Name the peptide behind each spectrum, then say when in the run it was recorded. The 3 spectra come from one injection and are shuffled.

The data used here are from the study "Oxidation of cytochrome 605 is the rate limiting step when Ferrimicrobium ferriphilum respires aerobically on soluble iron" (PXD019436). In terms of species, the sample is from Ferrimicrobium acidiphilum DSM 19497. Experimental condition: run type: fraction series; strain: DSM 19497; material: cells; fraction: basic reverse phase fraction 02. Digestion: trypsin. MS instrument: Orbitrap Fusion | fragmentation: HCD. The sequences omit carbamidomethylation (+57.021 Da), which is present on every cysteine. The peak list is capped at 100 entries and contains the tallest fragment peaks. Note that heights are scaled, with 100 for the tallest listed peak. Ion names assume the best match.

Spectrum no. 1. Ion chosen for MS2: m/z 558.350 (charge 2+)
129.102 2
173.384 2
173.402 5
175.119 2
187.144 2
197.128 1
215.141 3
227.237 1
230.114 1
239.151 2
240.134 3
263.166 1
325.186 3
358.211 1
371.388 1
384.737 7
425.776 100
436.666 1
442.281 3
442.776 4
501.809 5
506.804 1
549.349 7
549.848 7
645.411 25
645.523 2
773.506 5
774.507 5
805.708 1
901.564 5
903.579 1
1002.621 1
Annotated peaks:
  175.119 y1 +R
  645.411 y5
  773.506 y6 +K
  901.564 y7 +Q
  1002.621 y8 +T
  501.809 y8++
  215.141 b2 +LT
  358.211 b6++
  442.776 y7-NH3++
  197.128 b2-H2O
  325.186 b3-H2O
  187.144 a2
  549.349 prec-H2O++
  549.848 prec-H2O++ 13C
Proposed sequence: LTQKPFLLR
How sure: 99%
Eluted at 32.6 min

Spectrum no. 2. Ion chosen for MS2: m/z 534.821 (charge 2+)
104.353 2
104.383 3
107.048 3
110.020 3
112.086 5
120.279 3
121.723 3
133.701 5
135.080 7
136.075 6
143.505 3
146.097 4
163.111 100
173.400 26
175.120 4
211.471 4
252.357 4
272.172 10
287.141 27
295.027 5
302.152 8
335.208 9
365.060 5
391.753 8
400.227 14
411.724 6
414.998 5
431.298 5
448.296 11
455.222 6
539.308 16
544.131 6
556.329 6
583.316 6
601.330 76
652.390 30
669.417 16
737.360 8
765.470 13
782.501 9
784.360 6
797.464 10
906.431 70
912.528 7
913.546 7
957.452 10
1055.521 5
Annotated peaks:
  175.120 y1 +R
  272.172 y2 +P
  556.329 y4 +QR
  669.417 y5 +I
  335.208 y5++
  782.501 y6 +I
  391.753 y6++
  448.296 y7++ +L
  287.141 b2 +(+42.01)-ML
  400.227 b3 +I
  797.464 b6 +IQR
  539.308 y4-NH3
  652.390 y5-NH3
  765.470 y6-NH3
  112.086 R-NH3 immonium
Proposed sequence: (+42.01)-MLIIQRPR
How sure: 99%
Eluted at 38.8 min

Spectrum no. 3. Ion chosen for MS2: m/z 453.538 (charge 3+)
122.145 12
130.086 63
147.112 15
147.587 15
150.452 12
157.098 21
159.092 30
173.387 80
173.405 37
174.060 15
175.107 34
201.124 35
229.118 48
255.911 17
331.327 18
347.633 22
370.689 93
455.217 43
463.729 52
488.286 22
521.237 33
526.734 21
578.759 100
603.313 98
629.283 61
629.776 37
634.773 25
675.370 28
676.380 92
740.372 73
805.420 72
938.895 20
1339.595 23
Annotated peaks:
  488.286 y4
  603.313 y5 +D
  740.372 y6 +H
  370.689 y6++
  463.729 y7++ +W
  521.237 y8++ +D
  578.759 y9++ +D
  629.283 y10++ +T
  455.217 y7-NH3++
  175.107 a2
  159.092 W immonium
Proposed sequence: TTDDWHDAIER
How sure: 99%
Eluted at 28.3 min